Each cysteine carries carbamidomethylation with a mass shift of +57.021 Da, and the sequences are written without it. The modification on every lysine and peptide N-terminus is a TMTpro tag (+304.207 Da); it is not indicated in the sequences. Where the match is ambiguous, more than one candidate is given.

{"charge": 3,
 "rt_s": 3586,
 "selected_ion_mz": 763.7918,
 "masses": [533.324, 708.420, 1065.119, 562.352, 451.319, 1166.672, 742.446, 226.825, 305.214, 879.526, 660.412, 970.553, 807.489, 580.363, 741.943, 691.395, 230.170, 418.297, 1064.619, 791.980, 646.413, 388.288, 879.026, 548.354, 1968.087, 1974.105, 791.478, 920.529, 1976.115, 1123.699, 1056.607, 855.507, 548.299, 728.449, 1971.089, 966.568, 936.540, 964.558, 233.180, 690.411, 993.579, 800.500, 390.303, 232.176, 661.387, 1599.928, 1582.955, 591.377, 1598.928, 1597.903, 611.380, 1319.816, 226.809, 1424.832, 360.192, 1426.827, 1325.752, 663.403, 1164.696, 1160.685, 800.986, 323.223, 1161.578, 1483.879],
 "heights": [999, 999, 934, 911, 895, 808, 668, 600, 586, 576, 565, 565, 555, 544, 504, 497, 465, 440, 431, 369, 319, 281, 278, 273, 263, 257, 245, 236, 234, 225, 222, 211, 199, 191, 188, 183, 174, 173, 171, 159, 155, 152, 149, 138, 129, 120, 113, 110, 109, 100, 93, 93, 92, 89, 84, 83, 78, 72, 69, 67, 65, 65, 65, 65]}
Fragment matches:
451.319	y1
580.363	y2
708.420	y3
807.489	y4
970.553	y5
1166.672	y7
879.026	y10 2+
936.540	y11 2+
418.297	b1
533.324	b2
691.395	b4
1123.699	b5
562.352	b5 2+
1319.816	b7
660.412	b7 2+
741.943	b8 2+
791.478	b9 2+
855.507	b10 2+
690.411	y3-H2O
390.303	a1
663.403	a4
360.192	internal-PVY
591.377	internal-GTK
305.214	tag ion
742.446	b8 2+ isotope
791.980	b9 2+ isotope
879.526	y10 2+ isotope
Call: LDGTKPVYVQEK
Probability: 0.99
Other contenders: nothing close
Mass error: -1.1 ppm
Intensity explained: 62%
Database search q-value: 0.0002
Protein match: Putative lipoprotein (Bd0296, Q6MR05)
Taxon: Bdellovibrio bacteriovorus
Measured neutral mass: 2288.354 Da

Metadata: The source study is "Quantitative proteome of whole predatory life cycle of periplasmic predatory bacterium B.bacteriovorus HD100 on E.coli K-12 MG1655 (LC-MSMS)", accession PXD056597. Species of origin: Bdellovibrio bacteriovorus HD100. Recorded for this sample: strain: HD100 and K-12 MG1655; material: cell pellet; genotype: wild type; medium: Ca/HEPES buffer. Enzyme: trypsin. Instrument of acquisition: Orbitrap Fusion Lumos.